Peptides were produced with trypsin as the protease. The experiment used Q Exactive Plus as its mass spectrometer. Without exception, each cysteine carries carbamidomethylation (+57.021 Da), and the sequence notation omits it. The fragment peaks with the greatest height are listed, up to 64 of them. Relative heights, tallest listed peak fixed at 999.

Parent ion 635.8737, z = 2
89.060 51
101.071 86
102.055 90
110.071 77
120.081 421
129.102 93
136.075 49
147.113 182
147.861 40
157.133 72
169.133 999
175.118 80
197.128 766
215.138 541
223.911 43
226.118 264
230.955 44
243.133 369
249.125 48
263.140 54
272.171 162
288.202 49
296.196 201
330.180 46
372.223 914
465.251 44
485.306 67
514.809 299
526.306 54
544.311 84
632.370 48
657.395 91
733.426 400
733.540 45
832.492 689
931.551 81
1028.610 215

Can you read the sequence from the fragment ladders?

Precursor neutral mass is 1269.733 Da (m/z 635.8737, charge state 2+).

y ladder, read from the C-terminal end, beginning with water plus a proton (19.018):
y1 147.113: +128.095 = K
y3 372.223: +225.110 = a gap that could be P + Q
y4 485.306: +113.083 = L/I
y5 632.370: +147.064 = F
y6 733.426: +101.056 = T
y7 832.492: +99.066 = V
y8 931.551: +99.059 = V
y9 1028.610: +97.059 = P
Subtracting the last y ion from MH+: 242.13 = a gap that could be E + L/I, or K + N

That gives <gap 242.13>PVVTFL<gap 225.110>K; these steps do not settle the rest. L = Leu or Ile.

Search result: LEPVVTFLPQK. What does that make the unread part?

242.13 = LE (calculated 242.127)
225.110 = PQ (calculated 225.111)
Total: 1269.733 Da calculated, 1269.733 Da from the precursor.

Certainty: 99%
Matched peaks: [(101.071, "immonium Q"), (102.055, "immonium E"), (120.081, "immonium F"), (129.102, "y1-H2O"), (147.113, "y1"), (169.133, "internal PV-CO"), (197.128, "internal PV"), (215.138, "a2"), (226.118, "internal PQ"), (243.133, "b2"), (249.125, "internal TF"), (296.196, "internal PVV"), (372.223, "y3"), (485.306, "y4"), (514.809, "y9++"), (544.311, "internal PVVTF"), (632.370, "y5"), (657.395, "internal PVVTFL"), (733.426, "y6"), (832.492, "y7"), (931.551, "y8"), (1028.610, "y9")]